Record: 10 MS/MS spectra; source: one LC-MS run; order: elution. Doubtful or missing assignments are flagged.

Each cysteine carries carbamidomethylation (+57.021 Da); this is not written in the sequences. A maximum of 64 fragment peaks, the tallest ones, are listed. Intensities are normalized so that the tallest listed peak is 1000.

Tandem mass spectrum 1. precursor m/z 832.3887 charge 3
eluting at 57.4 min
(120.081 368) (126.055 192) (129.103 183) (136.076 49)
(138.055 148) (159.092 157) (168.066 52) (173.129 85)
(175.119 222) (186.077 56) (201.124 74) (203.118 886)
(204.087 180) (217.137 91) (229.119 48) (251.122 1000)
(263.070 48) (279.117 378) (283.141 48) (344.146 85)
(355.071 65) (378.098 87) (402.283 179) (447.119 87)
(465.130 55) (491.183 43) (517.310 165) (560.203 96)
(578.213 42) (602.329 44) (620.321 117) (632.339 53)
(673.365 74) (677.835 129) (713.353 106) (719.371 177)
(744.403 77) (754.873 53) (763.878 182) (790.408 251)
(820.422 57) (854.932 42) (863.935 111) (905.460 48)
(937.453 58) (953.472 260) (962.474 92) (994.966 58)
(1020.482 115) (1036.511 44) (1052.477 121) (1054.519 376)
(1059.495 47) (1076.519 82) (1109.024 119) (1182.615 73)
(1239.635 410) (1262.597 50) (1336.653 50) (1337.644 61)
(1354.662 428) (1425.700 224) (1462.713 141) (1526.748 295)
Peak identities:
175.119  y1+ +R
402.283  y3+ +VK
517.310  y4+ +D
632.339  y5+ +D
719.371  y6+ +S
790.408  y7+ +A
953.472  y8+ +Y
1054.519  y9+ +T
1182.615  y10+ +K
1239.635  y11+ +G
620.321  y11++
1354.662  y12+ +N[Deamidated]
677.835  y12++
1425.700  y13+ +A
713.353  y13++
1526.748  y14+ +T
763.878  y14++
820.422  y15++ +I
863.935  y16++ +S
937.453  y17++ +M[Oxidation]
994.966  y18++ +D
1052.477  y19++ +D
1109.024  y20++ +L
279.117  b2+ +FM
1036.511  y9-H2O+
1336.653  y12-H2O+
1337.644  y12-NH3+
754.873  y14-H2O++
854.932  y16-H2O++
905.460  y17-CH4SO++
1020.482  y19-CH4SO++
251.122  a2+
173.129  int(SI-CO)
201.124  int(SI)
229.119  int(LD)
263.070  int(DM[Oxidation])
344.146  int(LDD)
378.098  int(DDM[Oxidation])
465.130  int(DDM[Oxidation]S)
491.183  int(LDDM[Oxidation])
120.081  imm F
136.076  imm Y
Peptide: FMLDDM[Oxidation]SITAN[Deamidated]GKTYASDDVKR, confident
PTMs: oxidation on M6 and deamidation on N11; Explained intensity: 70%

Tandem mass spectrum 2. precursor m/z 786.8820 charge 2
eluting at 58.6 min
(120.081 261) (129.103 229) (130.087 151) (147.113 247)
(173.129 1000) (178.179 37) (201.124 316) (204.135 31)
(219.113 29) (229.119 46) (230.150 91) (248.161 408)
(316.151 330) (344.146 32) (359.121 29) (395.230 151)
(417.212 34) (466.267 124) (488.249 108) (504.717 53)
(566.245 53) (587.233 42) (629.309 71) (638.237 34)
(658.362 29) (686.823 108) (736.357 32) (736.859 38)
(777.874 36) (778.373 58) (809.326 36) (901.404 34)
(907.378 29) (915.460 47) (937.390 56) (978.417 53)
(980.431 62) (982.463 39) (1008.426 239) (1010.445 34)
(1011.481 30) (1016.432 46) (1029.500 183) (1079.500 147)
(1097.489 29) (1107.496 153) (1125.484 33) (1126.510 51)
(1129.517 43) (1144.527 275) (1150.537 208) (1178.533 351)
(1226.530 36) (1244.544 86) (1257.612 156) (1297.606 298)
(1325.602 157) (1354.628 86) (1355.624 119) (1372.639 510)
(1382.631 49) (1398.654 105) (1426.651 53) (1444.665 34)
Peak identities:
147.113  y1+ +K
248.161  y2+ +T
395.230  y3+ +F
466.267  y4+ +A
1144.527  y10+
1257.612  y11+ +L
629.309  y11++
1372.639  y12+ +D
686.823  y12++
736.357  y13++ +V
201.124  b2+ +TV
316.151  b3+ +D
566.245  b5+ +LD[Cation:Na]
809.326  b7+ +NE
937.390  b8+ +Q
1008.426  b9+ +A
1107.496  b10+ +V
1178.533  b11+ +A
1325.602  b12+ +F
1426.651  b13+ +T
129.103  y1-H2O+
130.087  y1-NH3+
230.150  y2-H2O+
1126.510  y10-H2O+
1354.628  y12-H2O+
1355.624  y12-NH3+
173.129  a2+
980.431  a9+
1079.500  a10+
1150.537  a11+
1297.606  a12+
1398.654  a13+
777.874  p-H2O++
778.373  p-NH3++
219.113  int(AF)
229.119  int(DL)
120.081  imm F
736.859  y13++ iso1
Peptide: TVDLDNEQAVAFTK + a sodium ion in place of a proton (+21.982 Da) (site open), fairly confident

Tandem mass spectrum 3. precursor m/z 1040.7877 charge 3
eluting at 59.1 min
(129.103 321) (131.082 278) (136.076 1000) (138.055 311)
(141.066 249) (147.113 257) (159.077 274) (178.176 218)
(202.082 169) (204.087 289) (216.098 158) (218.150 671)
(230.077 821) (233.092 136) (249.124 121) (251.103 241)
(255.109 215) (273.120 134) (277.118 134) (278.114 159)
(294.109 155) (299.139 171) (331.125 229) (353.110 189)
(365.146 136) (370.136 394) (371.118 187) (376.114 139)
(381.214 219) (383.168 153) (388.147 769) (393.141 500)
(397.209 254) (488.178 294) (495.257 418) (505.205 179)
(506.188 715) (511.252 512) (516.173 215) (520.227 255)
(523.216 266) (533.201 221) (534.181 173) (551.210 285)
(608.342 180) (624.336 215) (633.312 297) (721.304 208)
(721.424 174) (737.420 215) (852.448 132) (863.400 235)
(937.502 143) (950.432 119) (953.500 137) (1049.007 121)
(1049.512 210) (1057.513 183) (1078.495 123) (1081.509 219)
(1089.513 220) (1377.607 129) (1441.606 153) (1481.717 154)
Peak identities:
147.113  y1+ +K
218.150  y2+ +A
381.214  y3+ +Y
495.257  y4+ +N
608.342  y5+ +I
721.424  y6+ +L
937.502  y8+ +TD
1089.513  y19++
159.077  b2+ +GT
273.120  b3+ +N
388.147  b4+ +D
551.210  b5+ +Y
129.103  y1-H2O+
141.066  b2-H2O+
255.109  b3-H2O+
370.136  b4-H2O+
371.118  b4-NH3+
533.201  b5-H2O+
534.181  b5-NH3+
131.082  a2+
523.216  a5+
331.125  int(TND)
383.168  int(PNGN)
393.141  int(NDY)
520.227  int(PNGNH)
633.312  int(PNGNHL)
136.076  imm Y
Peptide: GTNDYYNDPNGNHLTESQM[Dioxidation]TDLINYAK, doubtful

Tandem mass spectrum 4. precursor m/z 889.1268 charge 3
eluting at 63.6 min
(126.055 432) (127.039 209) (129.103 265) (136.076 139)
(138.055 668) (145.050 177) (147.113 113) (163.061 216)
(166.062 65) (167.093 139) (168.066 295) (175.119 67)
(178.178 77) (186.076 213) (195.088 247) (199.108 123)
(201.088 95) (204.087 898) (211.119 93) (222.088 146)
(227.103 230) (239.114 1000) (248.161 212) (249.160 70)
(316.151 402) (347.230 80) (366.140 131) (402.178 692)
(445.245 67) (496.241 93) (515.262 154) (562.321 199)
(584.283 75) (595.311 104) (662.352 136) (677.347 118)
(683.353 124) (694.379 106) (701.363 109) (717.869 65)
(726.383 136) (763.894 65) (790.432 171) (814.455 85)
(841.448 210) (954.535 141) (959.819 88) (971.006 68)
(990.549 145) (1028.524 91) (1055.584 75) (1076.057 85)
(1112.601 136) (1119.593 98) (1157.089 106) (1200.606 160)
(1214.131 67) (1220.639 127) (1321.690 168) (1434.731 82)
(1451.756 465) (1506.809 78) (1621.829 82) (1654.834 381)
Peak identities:
147.113  y1+ +K
248.161  y2+ +T
347.230  y3+ +V
562.321  y5+ +SQ
677.347  y6+ +D
790.432  y7+ +L
990.549  y9+ +TV
1119.593  y10+ +E
1220.639  y11+ +T
1321.690  y12+ +T
1506.809  y14+ +GK
1621.829  y15+ +N[Deamidated]
1076.057  y20++
1214.131  y22++ +YI
239.114  b2+ +TH
402.178  b3+ +Y
515.262  b4+ +I
701.363  b6+ +SV
814.455  b7+ +L
129.103  y1-H2O+
584.283  b5-H2O+
683.353  b6-H2O+
1200.606  b22-H2O++
211.119  a2+
316.151  int(LDS)
136.076  imm Y
Peptide: THYISVLTEN[Deamidated]GKTTETVLDSQVTK, confident
PTMs: deamidation on N10; Explained intensity: 41%

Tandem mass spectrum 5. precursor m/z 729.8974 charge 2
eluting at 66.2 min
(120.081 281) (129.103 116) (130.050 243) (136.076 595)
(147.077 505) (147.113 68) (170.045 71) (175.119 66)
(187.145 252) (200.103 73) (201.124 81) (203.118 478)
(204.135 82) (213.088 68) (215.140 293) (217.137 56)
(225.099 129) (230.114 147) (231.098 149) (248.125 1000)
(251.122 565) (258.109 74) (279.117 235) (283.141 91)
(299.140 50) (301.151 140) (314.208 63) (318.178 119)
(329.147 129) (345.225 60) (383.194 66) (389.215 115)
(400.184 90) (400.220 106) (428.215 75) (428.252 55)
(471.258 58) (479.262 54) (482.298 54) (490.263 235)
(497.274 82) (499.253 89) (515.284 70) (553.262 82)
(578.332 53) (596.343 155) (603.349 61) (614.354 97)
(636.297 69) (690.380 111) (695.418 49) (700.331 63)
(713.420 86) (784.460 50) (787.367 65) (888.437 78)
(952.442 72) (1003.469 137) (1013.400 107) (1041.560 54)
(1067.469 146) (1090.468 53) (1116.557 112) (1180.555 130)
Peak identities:
147.077  y1+ +Q
248.125  y2+ +T
215.140  b2+ +TL
314.208  b3+ +V
428.252  b4+ +N
515.284  b5+ +S
614.354  b6+ +V
713.420  b7+ +V
784.460  b8+ +A
1041.560  b10+ +QE
130.050  y1-NH3+
230.114  y2-H2O+
231.098  y2-NH3+
400.220  y4-H2O+
497.274  b5-H2O+
596.343  b6-H2O+
187.145  a2+
283.141  int(VNS-H2O)
301.151  int(VNS)
329.147  int(AQE)
400.184  int(AQEA)
428.215  int(VAQE)
Peptide: TLVNSVVAQEAVTQ, confident
PTMs: none; Explained intensity: 42%

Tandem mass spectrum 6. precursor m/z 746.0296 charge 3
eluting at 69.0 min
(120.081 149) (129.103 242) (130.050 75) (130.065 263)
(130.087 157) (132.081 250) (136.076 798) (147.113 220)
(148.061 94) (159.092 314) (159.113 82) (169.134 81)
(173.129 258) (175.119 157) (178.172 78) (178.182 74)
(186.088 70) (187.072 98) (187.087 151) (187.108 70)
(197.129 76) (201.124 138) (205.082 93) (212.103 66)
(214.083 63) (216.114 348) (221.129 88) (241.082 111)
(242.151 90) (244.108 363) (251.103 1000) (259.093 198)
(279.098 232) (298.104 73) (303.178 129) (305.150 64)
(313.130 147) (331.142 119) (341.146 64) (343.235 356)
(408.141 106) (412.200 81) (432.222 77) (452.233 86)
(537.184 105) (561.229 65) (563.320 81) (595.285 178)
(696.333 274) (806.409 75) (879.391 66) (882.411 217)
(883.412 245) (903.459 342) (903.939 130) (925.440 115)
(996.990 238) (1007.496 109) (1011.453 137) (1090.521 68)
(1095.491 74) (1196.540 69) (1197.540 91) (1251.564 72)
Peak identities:
147.113  y1+ +K
343.235  y3+ +PV
563.320  y5+ +GY
806.409  y7+ +NE
903.459  y8+ +P
452.233  y8++
903.939  y15++
996.990  y17++ +SV
244.108  b2+ +GW
331.142  b3+ +S
879.391  b8+
1007.496  b9+ +K
129.103  y1-H2O+
130.087  y1-NH3+
313.130  b3-H2O+
412.200  b4-H2O+
216.114  a2+
341.146  int(PNE)
561.229  int(PNEGY)
136.076  imm Y
159.092  imm W
Peptide: GWSVLQADKYYPNEGYPVK with a sodium ion in place of a proton (+21.982 Da); the site is not settled, fairly confident

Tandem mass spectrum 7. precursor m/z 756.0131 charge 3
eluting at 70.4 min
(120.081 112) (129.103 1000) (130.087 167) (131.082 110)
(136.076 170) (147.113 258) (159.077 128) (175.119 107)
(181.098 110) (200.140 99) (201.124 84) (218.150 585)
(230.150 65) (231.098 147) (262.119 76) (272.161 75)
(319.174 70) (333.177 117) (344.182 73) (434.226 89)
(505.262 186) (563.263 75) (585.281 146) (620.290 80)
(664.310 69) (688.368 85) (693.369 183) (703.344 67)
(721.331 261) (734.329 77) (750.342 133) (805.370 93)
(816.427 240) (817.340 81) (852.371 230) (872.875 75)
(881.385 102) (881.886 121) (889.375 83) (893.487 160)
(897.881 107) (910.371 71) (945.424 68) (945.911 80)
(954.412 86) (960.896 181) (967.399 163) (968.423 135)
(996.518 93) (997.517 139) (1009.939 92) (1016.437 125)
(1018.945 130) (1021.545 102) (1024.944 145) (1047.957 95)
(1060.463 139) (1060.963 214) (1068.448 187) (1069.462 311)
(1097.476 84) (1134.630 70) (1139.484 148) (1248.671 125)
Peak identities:
147.113  y1+ +K
218.150  y2+ +A
333.177  y3+ +D
434.226  y4+ +T
505.262  y5+ +A
620.290  y6+ +D
734.329  y7+ +N
805.370  y8+ +A
1097.476  y10+ +EY
897.881  y16++
1018.945  y18++ +EI
1069.462  y19++ +T
230.150  b2+ +KT
585.281  b10++
881.385  b15++
1024.944  b18++ +ATD
1060.463  b19++ +A
129.103  y1-H2O+
130.087  y1-NH3+
200.140  y2-H2O+
201.124  y2-NH3+
889.375  y16-NH3++
945.424  y17-H2O++
945.911  y17-NH3++
1009.939  y18-H2O++
1060.963  y19-NH3++
872.875  b15-NH3++
1016.437  b18-NH3++
750.342  p-NH3+++
231.098  int(TE)
262.119  int(FN)
344.182  int(TEI)
120.081  imm F
136.076  imm Y
881.886  b15++ iso1
Peptide: KTEIFNIGLDEYANDATDAK plus a calcium ion in place of two protons (+37.947 Da), site not determined, fairly confident

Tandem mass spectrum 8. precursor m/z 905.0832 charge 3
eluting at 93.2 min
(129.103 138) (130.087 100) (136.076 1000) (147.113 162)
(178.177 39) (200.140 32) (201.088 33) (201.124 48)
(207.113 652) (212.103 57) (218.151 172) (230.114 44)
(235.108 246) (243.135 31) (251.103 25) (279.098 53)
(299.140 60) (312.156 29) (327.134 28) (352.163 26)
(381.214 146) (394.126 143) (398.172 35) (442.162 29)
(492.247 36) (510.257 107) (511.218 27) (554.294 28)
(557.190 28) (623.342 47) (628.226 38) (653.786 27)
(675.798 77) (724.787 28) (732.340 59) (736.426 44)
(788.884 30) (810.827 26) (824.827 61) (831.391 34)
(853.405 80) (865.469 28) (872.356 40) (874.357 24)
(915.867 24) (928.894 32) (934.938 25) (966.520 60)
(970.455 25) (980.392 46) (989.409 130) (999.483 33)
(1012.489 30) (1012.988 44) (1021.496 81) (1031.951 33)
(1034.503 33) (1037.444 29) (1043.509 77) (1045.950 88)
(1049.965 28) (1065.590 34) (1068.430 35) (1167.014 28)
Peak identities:
147.113  y1+ +K
218.151  y2+ +A
381.214  y3+ +Y
510.257  y4+ +E
623.342  y5+ +I
736.426  y6+ +L
865.469  y7+ +E
966.520  y8+ +T
1065.590  y9+ +V
1043.509  y19++
235.108  b2+ +AY
398.172  b3+ +Y
628.226  b5+ +DD
1068.430  b10+
129.103  y1-H2O+
130.087  y1-NH3+
200.140  y2-H2O+
201.124  y2-NH3+
492.247  y4-H2O+
1034.503  y19-H2O++
207.113  a2+
212.103  int(PN)
230.114  int(TQ)
243.135  int(EL)
251.103  int(YD-CO)
279.098  int(YD)
299.140  int(YY-CO)
327.134  int(YY)
394.126  int(YDD)
442.162  int(YYD)
554.294  int(PNGTAL)
557.190  int(YYDD)
136.076  imm Y
Peptide: AYYDDPNGTALTQAEVTELIEYAK with a calcium ion in place of two protons (+37.947 Da) (unlocalised), fairly confident

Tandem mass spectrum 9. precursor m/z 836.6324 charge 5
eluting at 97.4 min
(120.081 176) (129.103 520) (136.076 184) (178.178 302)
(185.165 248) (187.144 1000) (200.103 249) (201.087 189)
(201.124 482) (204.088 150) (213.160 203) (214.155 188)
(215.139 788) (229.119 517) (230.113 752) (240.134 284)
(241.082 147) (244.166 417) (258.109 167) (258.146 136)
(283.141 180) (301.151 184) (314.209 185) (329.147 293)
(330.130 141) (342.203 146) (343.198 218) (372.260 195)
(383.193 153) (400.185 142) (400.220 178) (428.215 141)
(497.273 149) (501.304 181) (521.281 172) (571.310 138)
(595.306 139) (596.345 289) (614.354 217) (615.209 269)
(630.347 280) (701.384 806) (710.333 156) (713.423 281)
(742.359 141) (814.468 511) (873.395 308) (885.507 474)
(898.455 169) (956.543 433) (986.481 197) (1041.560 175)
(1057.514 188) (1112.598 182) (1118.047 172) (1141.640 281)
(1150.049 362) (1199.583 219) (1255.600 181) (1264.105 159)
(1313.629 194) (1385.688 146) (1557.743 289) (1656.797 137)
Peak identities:
244.166  y2+ +PK
372.260  y3+ +K
501.304  y4+ +E
630.347  y5+ +E
701.384  y6+ +A
814.468  y7+ +I
885.507  y8+ +A
956.543  y9+ +A
571.310  y11++ +GQ
1385.688  y13+ +EN[Deamidated]
1557.743  y15+ +GD
1656.797  y16+ +V
1150.049  y22++
1199.583  y23++ +V
1264.105  y24++ +E
1313.629  y25++ +V
215.139  b2+ +TL
314.209  b3+ +V
614.354  b6+ +NSV
713.423  b7+ +V
1041.560  b10+ +AQE
1112.598  b11+ +A
129.103  y1-H2O+
1118.047  y22-CH4SO++
1255.600  y24-NH3++
497.273  b5-H2O+
596.345  b6-H2O+
187.144  a2+
185.165  int(LV-CO)
200.103  int(AQ)
201.087  int(EA)
201.124  int(VT)
213.160  int(LV)
229.119  int(VE)
230.113  int(TQ)
240.134  int(EK-H2O)
258.109  int(QE)
258.146  int(EK)
283.141  int(VNS-H2O)
301.151  int(VNS)
329.147  int(AQE)
330.130  int(AEE)
342.203  int(IVE)
343.198  int(TQI)
400.185  int(AQEA)
400.220  int(VNSV)
428.215  int(VAQE)
Peptide: TLVNSVVAQEAVTQIVEVGTM[Oxidation]VTHVGDEN[Deamidated]GQAAIAEEKPK, fairly confident
PTMs: oxidation on M21 and deamidation on N29; Explained intensity: 81%

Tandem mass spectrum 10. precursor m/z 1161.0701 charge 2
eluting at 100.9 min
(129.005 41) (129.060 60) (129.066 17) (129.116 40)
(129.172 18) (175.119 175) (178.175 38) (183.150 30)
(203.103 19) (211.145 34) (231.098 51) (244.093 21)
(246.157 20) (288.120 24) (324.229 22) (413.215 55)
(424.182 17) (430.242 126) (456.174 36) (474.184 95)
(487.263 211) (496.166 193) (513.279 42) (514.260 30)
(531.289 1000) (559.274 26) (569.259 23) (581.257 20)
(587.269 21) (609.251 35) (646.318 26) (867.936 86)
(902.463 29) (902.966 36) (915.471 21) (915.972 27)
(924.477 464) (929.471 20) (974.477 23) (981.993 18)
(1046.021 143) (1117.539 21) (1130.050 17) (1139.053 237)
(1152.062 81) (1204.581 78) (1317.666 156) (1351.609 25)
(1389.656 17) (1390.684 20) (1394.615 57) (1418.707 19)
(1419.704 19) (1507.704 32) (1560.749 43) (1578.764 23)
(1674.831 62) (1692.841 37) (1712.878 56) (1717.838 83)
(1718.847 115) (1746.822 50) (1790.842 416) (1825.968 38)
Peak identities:
175.119  y1+ +R
246.157  y2+ +A
430.242  y4+ +PS
531.289  y5+ +T
646.318  y6+ +D
974.477  y9+ +AWA
1389.656  y14+
1712.878  y17+ +PII
1825.968  y18+ +I
981.993  y19++ +D[Cation:Na]
1046.021  y21++ +GA
231.098  b2+ +TE
288.120  b3+ +G
496.166  b5+ +AD[Cation:Na]
609.251  b6+ +I
1418.707  b15+
1790.842  b18+ +WAD
413.215  y4-NH3+
513.279  y5-H2O+
514.260  y5-NH3+
203.103  a2+
581.257  a6+
1152.062  p-H2O++
129.066  int(GA)
183.150  int(IP-CO)
211.145  int(IP)
324.229  int(IPI)
1419.704  b15+ iso1
Peptide: TEGADIPIIGGMVAAWADTPSAR with a sodium ion in place of a proton (+21.982 Da); the site is not settled, fairly confident

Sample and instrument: Digestion of the proteins employed trypsin. Recorded with HCD fragmentation (instrument: Orbitrap Fusion Lumos).